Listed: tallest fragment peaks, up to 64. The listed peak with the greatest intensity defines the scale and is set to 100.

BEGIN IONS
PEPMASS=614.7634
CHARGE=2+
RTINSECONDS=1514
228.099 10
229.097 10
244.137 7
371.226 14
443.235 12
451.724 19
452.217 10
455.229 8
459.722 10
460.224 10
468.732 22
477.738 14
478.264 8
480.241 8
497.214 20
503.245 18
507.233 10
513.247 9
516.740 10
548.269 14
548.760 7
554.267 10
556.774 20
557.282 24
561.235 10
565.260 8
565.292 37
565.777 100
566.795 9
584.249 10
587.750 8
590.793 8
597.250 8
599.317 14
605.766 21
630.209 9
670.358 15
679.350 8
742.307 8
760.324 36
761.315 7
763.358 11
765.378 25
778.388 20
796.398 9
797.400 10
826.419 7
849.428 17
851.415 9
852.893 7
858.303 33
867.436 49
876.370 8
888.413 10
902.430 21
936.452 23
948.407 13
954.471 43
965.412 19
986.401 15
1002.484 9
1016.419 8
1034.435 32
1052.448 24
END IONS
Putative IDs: {"ELKPMAS[+79.9663]GASSA": 0.99}
Molecular formula: C47H82N13O21PS
Precursor error: -6.8 ppm
Matched intensity: 47%
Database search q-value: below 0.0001
Source protein: Choline transporter-like protein 1 (SLC44A1, Q8WWI5)
Residues: 646-657
Protein's organism: Homo sapiens
Observed mass: 1227.512 Da
Residues whose order the peaks leave open: E1-L2, P4-M5, S7-A9, S11-A12
Fragment annotation: internal PM (229.097); b3 (371.226); b10-H3PO4 2+ (477.738); b11-H2O 2+ (561.235); parent-H3PO4 2+ (565.777); b5 (599.317); parent-H2O 2+ (605.766); y7 (630.209); b6 (670.358); y9-H3PO4 (760.324); b8-H3PO4 (796.398); y9 (858.303); b9-H3PO4 (867.436); b8-H2O (876.370); y10-H3PO4 (888.413); b10-H3PO4 (954.471); b9 (965.412); y10 (986.401); b10-H2O (1034.435); b10 (1052.448)

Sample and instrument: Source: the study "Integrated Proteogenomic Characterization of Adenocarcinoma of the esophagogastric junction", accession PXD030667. The sample originates from Homo sapiens. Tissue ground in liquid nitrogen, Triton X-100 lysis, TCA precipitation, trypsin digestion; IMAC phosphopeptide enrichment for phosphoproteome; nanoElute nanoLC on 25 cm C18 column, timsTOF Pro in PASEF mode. enzyme=trypsin.